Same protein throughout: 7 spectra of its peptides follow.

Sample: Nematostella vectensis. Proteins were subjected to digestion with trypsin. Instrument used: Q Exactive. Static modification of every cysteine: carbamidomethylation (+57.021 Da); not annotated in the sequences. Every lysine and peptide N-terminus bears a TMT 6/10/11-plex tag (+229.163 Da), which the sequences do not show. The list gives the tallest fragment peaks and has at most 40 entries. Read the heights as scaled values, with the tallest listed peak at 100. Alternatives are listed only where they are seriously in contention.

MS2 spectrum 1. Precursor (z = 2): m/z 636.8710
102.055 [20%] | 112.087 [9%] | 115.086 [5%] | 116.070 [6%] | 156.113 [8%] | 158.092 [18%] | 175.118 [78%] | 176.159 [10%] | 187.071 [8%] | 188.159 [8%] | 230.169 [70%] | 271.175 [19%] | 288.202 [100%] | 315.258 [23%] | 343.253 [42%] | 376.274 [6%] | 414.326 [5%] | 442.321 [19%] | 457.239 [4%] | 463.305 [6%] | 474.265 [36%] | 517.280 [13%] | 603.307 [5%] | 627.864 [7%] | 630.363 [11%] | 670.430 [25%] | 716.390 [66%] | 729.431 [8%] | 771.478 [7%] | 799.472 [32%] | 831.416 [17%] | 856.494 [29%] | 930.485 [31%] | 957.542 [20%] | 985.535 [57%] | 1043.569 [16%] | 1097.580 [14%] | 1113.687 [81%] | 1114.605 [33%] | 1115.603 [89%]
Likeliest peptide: LVDLEGELR, 99%
What each peak is:
E immonium	102.055
R-NH3 immonium	112.087
y1-NH3	158.092
y1	175.118
internal EG	187.071
intact tag	230.169
y2-NH3	271.175
y2	288.202
a1	315.258
b1	343.253
a2	414.326
b2	442.321
y4-NH3	457.239
y4	474.265
y5	603.307
p-H2O++	627.864
b4	670.430
y6	716.390
a5	771.478
b5	799.472
y7	831.416
b6	856.494
y8	930.485
a7	957.542
b7	985.535

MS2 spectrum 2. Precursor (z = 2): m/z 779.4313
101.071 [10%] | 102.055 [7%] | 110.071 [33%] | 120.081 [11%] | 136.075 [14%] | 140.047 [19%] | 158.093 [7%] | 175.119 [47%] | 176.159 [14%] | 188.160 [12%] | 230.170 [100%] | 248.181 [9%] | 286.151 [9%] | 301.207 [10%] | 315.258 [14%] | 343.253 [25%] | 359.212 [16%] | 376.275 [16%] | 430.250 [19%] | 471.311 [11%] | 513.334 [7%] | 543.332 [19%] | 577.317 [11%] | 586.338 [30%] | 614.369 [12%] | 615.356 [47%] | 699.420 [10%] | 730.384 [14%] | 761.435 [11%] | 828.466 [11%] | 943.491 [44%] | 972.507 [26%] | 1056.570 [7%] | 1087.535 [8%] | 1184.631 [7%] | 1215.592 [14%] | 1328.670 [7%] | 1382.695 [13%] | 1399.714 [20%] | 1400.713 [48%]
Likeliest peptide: LQDLEDLQAQR, 90%
What each peak is:
Q immonium	101.071
E immonium	102.055
y1-NH3	158.093
y1	175.119
intact tag	230.170
y2-NH3	286.151
a1	315.258
b1	343.253
b2	471.311
b3	586.338
y5	615.356
b4	699.420
y6	730.384
b5	828.466
b6	943.491
y8	972.507
b7	1056.570
y9	1087.535
b8	1184.631
y10	1215.592

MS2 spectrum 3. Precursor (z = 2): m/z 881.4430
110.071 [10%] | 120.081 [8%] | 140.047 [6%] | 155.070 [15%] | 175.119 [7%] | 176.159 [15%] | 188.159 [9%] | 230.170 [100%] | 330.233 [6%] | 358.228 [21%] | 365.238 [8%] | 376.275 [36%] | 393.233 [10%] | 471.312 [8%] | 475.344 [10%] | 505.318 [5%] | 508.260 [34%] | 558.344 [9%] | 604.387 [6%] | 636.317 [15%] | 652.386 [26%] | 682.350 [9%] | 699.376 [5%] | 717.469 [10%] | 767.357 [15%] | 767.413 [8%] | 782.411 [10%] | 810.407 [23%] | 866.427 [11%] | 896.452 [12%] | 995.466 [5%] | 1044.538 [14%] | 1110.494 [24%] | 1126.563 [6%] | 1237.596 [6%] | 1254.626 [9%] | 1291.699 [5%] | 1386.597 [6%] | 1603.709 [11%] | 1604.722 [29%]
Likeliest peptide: YDQMVEDFEK, 99%
What each peak is:
F immonium	120.081
intact tag	230.170
a1	365.238
y1	376.275
b1	393.233
y2	505.318
b2	508.260
b3	636.317
y3	652.386
b4	767.357
y4	767.413
b5	866.427
y5	896.452
b6	995.466
b7	1110.494
y7	1126.563
y8-NH3	1237.596
y8	1254.626
b9	1386.597

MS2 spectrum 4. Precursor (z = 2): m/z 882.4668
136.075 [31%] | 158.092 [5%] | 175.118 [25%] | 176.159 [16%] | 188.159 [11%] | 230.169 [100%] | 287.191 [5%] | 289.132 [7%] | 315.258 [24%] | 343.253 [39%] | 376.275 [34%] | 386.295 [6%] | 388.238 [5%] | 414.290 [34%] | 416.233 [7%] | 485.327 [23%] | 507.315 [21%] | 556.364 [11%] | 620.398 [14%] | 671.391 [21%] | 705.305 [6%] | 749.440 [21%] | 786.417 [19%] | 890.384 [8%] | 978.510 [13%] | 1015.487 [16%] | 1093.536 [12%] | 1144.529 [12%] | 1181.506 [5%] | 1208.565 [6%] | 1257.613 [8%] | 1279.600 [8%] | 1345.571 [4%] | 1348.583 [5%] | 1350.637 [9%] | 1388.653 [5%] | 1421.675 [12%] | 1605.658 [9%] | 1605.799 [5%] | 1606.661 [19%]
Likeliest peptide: LAAADDNDELMK, 99%
What each peak is:
intact tag	230.169
a1	315.258
b1	343.253
y1	376.275
a2	386.295
b2	414.290
b3	485.327
y2	507.315
b4	556.364
y3	620.398
b5	671.391
y4	749.440
b6	786.417
y6	978.510
b8	1015.487
y7	1093.536
b9	1144.529
y8	1208.565
b10	1257.613
y9	1279.600
y10	1350.637
b11	1388.653
y11	1421.675

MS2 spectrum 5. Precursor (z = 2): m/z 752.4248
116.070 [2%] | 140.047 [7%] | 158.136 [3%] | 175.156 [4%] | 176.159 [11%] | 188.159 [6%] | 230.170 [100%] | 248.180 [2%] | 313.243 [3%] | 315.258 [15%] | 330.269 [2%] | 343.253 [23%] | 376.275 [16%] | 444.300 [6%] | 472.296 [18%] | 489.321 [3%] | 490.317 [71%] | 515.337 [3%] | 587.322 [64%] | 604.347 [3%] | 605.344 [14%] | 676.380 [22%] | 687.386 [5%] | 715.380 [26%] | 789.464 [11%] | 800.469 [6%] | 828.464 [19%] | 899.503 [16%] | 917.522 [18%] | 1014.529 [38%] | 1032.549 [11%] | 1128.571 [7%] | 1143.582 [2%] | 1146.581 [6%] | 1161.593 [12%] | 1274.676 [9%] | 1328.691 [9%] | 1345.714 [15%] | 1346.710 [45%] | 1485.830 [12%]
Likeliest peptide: LEDQLADNK, 99%
What each peak is:
intact tag	230.170
a1	315.258
b1	343.253
y1	376.275
a2	444.300
b2	472.296
y2	490.317
b3	587.322
y3	605.344
y4	676.380
a4	687.386
b4	715.380
y5	789.464
a5	800.469
b5	828.464
b6	899.503
y6	917.522
b7	1014.529
y7	1032.549
b8	1128.571
y8-H2O	1143.582
y8	1161.593

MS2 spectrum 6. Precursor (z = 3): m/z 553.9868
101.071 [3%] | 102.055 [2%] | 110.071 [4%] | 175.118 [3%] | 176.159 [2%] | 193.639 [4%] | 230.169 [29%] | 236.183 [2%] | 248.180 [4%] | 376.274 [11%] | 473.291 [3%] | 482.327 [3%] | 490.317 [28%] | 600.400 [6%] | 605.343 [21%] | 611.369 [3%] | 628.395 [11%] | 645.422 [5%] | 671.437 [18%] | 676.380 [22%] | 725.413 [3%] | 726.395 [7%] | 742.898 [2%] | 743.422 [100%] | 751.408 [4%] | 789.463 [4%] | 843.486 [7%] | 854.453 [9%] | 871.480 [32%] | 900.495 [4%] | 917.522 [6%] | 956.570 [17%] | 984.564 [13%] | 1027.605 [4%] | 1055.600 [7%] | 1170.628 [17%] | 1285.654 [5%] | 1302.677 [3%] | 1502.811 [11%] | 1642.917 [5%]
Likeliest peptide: RLEDQLADNK, 99%
What each peak is:
Q immonium	101.071
E immonium	102.055
b1++	193.639
intact tag	230.169
y1	376.274
y2-NH3	473.291
b2-NH3	482.327
y2	490.317
a3	600.400
y3	605.343
b3-NH3	611.369
b3	628.395
y4	676.380
b4-H2O	725.413
b4-NH3	726.395
b4	743.422
y5	789.463
a5	843.486
b5-NH3	854.453
b5	871.480
y6-NH3	900.495
y6	917.522
a6	956.570
b6	984.564
a7	1027.605
b7	1055.600
b8	1170.628

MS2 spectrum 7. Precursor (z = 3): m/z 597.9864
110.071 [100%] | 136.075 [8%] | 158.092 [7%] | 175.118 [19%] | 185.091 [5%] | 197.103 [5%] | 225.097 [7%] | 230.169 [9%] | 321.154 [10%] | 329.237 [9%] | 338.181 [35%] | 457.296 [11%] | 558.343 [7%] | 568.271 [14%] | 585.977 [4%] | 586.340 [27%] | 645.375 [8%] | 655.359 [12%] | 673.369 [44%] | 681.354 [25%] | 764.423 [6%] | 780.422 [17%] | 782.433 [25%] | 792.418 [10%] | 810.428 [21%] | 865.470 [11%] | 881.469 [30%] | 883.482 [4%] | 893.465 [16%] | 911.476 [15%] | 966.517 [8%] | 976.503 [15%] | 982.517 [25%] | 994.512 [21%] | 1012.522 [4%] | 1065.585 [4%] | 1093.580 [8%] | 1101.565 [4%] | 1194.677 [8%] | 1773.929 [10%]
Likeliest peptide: VQESHTTVITEYR, 99%
What each peak is:
H immonium	110.071
Y immonium	136.075
y1-NH3	158.092
y1	175.118
internal SH-CO	197.103
internal SH	225.097
intact tag	230.169
y2-NH3	321.154
b1	329.237
y2	338.181
b2	457.296
a3	558.343
y4	568.271
b3	586.340
a4	645.375
b4-H2O	655.359
b4	673.369
y5	681.354
y6	780.422
a5	782.433
b5-H2O	792.418
b5	810.428
y7	881.469
a6	883.482
b6-H2O	893.465
b6	911.476
y8	982.517
b7-H2O	994.512
b7	1012.522
b8-H2O	1093.580
y9-H2O	1101.565

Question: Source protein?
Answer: Uncharacterized protein (NEMVEDRAFT_v1g246748, A7SQE6).